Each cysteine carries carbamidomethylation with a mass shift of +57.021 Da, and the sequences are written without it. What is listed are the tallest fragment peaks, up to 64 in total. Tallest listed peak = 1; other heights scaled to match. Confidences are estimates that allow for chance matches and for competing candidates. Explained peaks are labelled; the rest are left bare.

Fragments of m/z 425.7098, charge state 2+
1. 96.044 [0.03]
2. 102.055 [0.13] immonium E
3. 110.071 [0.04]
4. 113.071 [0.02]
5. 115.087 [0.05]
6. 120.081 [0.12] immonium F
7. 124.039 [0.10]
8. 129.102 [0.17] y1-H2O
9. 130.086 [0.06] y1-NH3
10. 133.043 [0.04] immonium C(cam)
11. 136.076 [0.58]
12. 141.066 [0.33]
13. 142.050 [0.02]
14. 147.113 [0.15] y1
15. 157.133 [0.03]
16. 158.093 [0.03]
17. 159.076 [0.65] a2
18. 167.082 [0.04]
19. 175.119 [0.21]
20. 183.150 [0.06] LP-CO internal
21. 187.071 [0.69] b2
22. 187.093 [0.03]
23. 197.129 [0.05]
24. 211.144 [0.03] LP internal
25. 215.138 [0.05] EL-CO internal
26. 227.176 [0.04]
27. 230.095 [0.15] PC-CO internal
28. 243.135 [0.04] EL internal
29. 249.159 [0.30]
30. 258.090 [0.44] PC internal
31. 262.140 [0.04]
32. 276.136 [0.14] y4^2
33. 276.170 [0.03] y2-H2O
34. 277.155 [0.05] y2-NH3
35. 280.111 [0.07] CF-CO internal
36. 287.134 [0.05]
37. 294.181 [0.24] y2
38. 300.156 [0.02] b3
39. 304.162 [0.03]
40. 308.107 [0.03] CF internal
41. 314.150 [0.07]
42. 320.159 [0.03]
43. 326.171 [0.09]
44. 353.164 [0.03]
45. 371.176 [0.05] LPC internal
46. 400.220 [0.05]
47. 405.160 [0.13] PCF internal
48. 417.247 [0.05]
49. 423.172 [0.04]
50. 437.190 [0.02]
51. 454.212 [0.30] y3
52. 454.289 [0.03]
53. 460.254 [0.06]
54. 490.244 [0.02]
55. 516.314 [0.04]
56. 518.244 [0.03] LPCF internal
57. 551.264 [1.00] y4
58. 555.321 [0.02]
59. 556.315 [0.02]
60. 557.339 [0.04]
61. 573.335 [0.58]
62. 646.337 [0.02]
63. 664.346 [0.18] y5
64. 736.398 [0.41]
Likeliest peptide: GELPCFK
Confidence in the match: secure, 99%
Chemical formula: C38H59N9O11S
Precursor mass error: -0.5 ppm
Share of listed intensity explained: 58%
Bond coverage: 5 of 6
Source protein: Diadenosine tetraphosphate (Ap4A) hydrolase and other HIT family hydrolases (Rmet_0211, Q1LRX9)
Protein positions: 17-23
Neutral mass: 849.405 Da
Stretches of unproven order: G1-E2
Probably co-isolated: IYGVLER/2 at m/z 425.24, with 175.119 [y1], 304.162 [y2], 417.247 [y3], 516.314 [y4], 573.335 [y5], 736.398 [y6]

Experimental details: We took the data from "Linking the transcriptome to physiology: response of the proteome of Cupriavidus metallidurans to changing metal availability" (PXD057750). Sample organism: Cupriavidus metallidurans CH34. Recorded for this sample: medium: Tris-buffered mineral salt medium with sodium gluconate. Digestion enzyme: trypsin. Fragment spectra were generated by HCD and measured on Orbitrap Exploris 480.